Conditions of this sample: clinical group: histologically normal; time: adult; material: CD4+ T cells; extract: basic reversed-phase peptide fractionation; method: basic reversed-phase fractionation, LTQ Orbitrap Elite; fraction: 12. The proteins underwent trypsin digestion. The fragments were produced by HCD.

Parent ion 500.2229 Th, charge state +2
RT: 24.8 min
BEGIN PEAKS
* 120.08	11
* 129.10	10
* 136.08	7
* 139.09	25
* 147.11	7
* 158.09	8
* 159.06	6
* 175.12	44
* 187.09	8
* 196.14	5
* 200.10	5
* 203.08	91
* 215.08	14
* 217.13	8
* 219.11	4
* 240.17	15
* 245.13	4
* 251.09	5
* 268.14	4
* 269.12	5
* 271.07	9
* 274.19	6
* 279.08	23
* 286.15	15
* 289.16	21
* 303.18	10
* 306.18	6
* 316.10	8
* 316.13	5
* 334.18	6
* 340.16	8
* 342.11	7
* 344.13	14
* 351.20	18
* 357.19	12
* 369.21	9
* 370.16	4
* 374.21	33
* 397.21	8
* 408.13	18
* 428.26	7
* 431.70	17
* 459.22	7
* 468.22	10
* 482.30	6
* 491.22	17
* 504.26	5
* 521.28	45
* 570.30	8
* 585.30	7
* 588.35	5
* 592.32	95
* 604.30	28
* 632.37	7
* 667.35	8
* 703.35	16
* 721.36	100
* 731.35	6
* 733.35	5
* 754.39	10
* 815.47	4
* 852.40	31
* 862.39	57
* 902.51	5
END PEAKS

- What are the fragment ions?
  120.08 imm. F
158.09 y1-NH3+
175.12 y1+
200.10 AQ internal
215.08 b2-CH4SO+
219.11 AF internal
251.09 a2+
279.08 b2+
286.15 y2-NH3+
303.18 y2+
344.13 b3-CH4SO+
357.19 y3-NH3+
374.21 y3+
408.13 b3+
468.22 parent-CH4SO++
491.22 parent-H2O++
504.26 y4-NH3+
521.28 y4+
592.32 y5+
703.35 y6-H2O+
721.36 y6+
852.40 y7+

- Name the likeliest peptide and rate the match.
  M(+15.99)MEAFAQR - 0.95

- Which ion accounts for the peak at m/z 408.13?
  m/z 408.13 = b3+; the first 3 residues (MME), charge 1+.

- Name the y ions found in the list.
  y1, y2, y3, y4, y5, y6 and y7.

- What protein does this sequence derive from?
  Cytohesin-1 (CYTH1, Q15438), residues 164 to 171 (not unique: other genes encoding it, 1).

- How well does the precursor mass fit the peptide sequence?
  Against the calculated m/z of 500.2230, the error is -0.1 ppm.